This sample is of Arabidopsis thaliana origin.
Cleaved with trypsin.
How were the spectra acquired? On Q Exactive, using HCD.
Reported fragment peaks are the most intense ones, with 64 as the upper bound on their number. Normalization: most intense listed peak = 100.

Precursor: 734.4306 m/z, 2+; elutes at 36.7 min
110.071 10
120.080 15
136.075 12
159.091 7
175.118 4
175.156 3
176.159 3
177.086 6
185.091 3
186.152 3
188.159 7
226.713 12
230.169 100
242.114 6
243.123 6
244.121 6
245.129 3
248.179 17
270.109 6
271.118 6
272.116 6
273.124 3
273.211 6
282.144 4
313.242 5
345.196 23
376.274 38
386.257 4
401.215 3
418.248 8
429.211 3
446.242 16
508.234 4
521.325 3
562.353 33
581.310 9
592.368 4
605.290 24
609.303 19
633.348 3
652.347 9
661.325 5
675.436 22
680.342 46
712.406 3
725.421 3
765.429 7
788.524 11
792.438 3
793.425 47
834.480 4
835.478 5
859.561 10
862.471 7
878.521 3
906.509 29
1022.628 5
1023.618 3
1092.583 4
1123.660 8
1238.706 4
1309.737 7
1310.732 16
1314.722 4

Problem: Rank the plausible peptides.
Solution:
  (tmt)-DTYALLWK(tmt) (prob. 0.99)

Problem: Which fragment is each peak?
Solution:
  376.27 y1
  562.35 y2
  675.44 y3
  788.52 y4
  859.56 y5
  1022.63 y6
  1123.66 y7
  345.20 b1
  446.24 b2
  609.30 b3
  680.34 b4
  793.43 b5
  906.51 b6
  1092.58 b7
  418.25 a2
  581.31 a3
  652.35 a4
  765.43 a5
  878.52 a6
  725.42 parent-H2O++
  136.08 imm. Y
  159.09 imm. W
  230.17 whole tag
  1023.62 y6 13C